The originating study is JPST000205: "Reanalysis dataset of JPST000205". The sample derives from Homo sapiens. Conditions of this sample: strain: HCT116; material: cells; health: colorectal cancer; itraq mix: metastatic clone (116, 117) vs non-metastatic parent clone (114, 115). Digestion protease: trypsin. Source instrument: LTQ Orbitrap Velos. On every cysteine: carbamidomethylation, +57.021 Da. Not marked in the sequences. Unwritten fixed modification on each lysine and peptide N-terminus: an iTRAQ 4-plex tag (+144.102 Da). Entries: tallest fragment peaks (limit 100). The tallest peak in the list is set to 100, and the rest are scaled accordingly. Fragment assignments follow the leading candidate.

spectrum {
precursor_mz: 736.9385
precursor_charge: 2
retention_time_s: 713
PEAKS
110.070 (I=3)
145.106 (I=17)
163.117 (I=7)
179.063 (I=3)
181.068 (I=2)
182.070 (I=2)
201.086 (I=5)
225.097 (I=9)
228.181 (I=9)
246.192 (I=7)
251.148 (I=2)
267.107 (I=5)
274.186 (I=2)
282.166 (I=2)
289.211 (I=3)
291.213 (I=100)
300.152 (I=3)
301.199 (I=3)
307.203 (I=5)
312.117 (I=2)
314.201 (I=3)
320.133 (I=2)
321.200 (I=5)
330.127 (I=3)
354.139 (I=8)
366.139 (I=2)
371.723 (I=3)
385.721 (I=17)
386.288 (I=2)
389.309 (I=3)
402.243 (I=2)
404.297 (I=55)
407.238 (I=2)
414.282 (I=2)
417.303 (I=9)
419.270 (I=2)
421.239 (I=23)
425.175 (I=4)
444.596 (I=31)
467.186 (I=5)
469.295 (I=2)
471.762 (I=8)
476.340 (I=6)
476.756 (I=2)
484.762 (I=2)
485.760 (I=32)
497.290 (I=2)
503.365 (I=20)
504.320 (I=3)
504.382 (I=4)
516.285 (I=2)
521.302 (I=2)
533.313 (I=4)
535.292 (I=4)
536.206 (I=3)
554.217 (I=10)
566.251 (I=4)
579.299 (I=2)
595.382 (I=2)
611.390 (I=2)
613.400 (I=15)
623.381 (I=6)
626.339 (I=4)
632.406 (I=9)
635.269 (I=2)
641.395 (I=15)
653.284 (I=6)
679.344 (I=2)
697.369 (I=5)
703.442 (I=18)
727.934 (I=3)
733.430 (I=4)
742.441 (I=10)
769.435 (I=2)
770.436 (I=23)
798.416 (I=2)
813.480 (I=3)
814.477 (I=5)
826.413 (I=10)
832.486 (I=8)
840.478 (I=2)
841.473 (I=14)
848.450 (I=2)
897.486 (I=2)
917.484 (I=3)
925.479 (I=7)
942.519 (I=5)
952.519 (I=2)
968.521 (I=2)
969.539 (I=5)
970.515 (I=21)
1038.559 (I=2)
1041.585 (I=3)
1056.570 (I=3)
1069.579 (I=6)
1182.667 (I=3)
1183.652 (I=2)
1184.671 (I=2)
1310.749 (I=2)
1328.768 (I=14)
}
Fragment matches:
291.21  y1 +K
404.30  y2 +L
503.37  y3 +V
632.41  y4 +E
703.44  y5 +A
832.49  y6 +E
969.54  y7 +H
1056.57  y8 +S
417.30  b1 +K
641.40  b3 +SH
770.44  b4 +E
385.72  b4++
841.47  b5 +A
421.24  b5++
970.52  b6 +E
485.76  b6++
1069.58  b7 +V
535.29  b7++
1182.67  b8 +L
274.19  y1-NH3
386.29  y2-H2O
814.48  y6-H2O
1038.56  y8-H2O
623.38  b3-H2O
476.76  b6-H2O++
389.31  a1
476.34  a2
613.40  a3
742.44  a4
813.48  a5
942.52  a6
1041.59  a7
727.93  p-H2O++
201.09  int EA
225.10  int SH
267.11  int HE
300.15  int AEV
312.12  int EAE-H2O
330.13  int EAE
354.14  int SHE
425.18  int SHEA
467.19  int HEAE
110.07  imm(H)
145.11  whole tag
1183.65  b8 iso1
1184.67  b8 iso2
Suggested sequence: KSHEAEVLK
Conf.: confident
Modified residues: only the fixed ones; Explained intensity: 69%; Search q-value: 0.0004; Organism: Homo sapiens; Residues whose order the peaks leave open: none